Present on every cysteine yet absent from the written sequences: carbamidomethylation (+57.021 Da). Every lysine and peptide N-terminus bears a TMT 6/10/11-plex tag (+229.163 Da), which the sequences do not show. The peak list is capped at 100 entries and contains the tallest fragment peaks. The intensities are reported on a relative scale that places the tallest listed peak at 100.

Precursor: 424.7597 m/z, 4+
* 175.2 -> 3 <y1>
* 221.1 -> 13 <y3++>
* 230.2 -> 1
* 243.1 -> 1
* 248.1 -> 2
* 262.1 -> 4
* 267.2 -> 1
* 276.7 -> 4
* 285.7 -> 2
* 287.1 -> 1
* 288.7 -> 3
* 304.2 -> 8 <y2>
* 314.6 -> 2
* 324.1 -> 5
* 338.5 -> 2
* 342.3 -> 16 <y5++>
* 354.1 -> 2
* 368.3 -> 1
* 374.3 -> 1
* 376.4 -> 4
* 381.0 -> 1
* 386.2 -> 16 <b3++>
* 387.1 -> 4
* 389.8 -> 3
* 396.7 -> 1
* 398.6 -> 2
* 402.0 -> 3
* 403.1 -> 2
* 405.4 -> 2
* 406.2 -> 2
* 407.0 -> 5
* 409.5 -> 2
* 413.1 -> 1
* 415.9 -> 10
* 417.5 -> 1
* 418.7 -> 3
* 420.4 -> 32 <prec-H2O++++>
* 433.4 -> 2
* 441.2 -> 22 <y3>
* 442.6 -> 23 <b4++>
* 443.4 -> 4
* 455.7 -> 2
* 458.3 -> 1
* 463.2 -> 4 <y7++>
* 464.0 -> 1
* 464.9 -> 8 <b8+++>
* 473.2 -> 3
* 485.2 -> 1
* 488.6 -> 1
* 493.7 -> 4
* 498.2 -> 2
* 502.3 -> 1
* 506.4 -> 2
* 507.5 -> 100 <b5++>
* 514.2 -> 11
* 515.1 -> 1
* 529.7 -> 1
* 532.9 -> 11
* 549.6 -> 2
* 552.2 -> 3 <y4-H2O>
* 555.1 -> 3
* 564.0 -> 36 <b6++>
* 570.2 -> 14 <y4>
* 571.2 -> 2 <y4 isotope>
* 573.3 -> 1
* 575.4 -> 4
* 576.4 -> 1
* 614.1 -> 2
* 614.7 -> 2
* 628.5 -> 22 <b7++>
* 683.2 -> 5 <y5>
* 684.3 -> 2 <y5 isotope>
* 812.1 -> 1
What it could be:
#1 KLALELEHER [0.99]
Modified residues: only the fixed ones
Elemental formula: C70[13C]8H132N18[15N]2O21
Explained intensity: 69%
Bonds covered: 7 of 9
Protein's organism: Mus musculus
Precursor neutral mass: 1695.010 Da
Residues the ladder does not order: K1-A3

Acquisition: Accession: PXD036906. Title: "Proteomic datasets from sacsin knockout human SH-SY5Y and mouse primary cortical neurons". The sample under study is from Mus musculus. The proteins had been digested by trypsin. The fragments were produced by CID. MS2 resolution: low (0.5 m/z tolerance).